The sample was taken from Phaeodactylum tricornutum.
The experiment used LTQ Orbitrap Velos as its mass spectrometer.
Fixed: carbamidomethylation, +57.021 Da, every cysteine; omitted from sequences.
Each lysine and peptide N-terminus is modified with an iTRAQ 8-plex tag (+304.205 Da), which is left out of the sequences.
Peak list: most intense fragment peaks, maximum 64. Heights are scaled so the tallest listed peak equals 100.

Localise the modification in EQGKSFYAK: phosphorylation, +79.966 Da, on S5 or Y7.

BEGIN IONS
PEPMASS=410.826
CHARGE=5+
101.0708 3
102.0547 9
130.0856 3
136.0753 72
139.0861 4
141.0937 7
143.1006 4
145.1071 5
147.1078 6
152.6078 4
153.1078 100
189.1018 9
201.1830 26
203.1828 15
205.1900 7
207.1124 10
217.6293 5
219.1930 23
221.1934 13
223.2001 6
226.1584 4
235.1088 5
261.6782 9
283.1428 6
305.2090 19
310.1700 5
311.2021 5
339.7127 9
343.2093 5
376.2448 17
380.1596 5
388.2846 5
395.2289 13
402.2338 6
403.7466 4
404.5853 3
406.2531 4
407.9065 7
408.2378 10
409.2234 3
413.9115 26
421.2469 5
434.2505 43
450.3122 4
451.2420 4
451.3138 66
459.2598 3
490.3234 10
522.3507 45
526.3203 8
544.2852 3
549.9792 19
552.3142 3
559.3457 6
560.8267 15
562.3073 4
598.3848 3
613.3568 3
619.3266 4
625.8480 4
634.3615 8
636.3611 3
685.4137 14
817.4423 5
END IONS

The assignment to S5 agrees with y3^2+ at 343.2093 and y3 at 685.4137, while the assignment to Y7 does not. Assigned site S5: EQGKS(ph)FYAK.

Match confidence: confident
Peak identities:
imm(Q): 101.0708
imm(E): 102.0547
imm(Y): 136.0753
YA-28 internal: 207.1124
y1^2+: 226.1584
YA internal: 235.1088
y2^2+: 261.6782
cleaved tag: 305.2090
y3^2+: 343.2093
a1: 406.2531
b1: 434.2505
y1: 451.3138
GK internal: 490.3234
y2: 522.3507
b4^2+: 526.3203
b5-98^2+: 560.8267
b2: 562.3073
b3: 619.3266
b6-98^2+: 634.3615
y3: 685.4137